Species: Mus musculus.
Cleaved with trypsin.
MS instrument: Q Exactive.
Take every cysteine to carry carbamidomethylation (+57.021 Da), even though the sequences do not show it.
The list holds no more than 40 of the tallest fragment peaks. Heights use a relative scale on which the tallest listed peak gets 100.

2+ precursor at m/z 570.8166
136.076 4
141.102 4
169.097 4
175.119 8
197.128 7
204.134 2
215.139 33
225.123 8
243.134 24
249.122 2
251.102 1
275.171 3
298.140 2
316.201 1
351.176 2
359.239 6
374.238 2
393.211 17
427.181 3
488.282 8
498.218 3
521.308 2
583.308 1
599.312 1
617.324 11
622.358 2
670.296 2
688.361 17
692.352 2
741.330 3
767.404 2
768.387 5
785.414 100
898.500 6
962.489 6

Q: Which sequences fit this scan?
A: ELIPAEEALR
Posterior probability: 0.99

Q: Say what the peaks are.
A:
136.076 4 ?
141.102 4 internal-PA-CO
169.097 4 internal-PA
175.119 8 y1
197.128 7 ?
204.134 2 ?
215.139 33 a2
225.123 8 b2-H2O
243.134 24 b2
249.122 2 ?
251.102 1 ?
275.171 3 ?
298.140 2 internal-PAE
316.201 1 ?
351.176 2 ?
359.239 6 y3
374.238 2 ?
393.211 17 y7++
427.181 3 internal-PAEE
488.282 8 y4
498.218 3 internal-PAEEA
521.308 2 ?
583.308 1 ?
599.312 1 y5-H2O
617.324 11 y5
622.358 2 ?
670.296 2 ?
688.361 17 y6
692.352 2 ?
741.330 3 ?
767.404 2 y7-H2O
768.387 5 y7-NH3
785.414 100 y7
898.500 6 y8
962.489 6 ?
Probably mixed in: NVHFGDAADYTFVAGK, 3+, precursor 571.27. Ions: y2 204.13, y3 275.17, b3 351.18, y4 374.24, y5 521.31, y6 622.36, b6 670.30, b7 741.33